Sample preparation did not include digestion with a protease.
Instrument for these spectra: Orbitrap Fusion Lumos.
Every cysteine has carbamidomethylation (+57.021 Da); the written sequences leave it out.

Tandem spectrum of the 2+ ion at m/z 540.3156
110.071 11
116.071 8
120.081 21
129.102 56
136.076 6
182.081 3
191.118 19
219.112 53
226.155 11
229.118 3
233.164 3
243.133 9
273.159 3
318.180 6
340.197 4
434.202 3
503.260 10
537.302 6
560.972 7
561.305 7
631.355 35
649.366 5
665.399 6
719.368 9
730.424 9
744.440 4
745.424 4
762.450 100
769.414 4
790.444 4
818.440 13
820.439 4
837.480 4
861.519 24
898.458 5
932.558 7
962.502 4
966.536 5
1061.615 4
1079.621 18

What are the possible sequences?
{"FAVPKNYKL": 0.99}

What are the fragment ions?
120.081 = imm(F) | 136.076 = imm(Y) | 191.118 = a(2) | 219.112 = b(2) | 226.155 = int. PK | 318.180 = b(3) | 340.197 = int. PKN | 503.260 = int. PKNY | 537.302 = y(4) | 631.355 = int. PKNYK | 665.399 = y(5) | 745.424 = y(6)-NH3 | 762.450 = y(6) | 820.439 = b(7) | 861.519 = y(7) | 932.558 = y(8) | 1079.621 = prec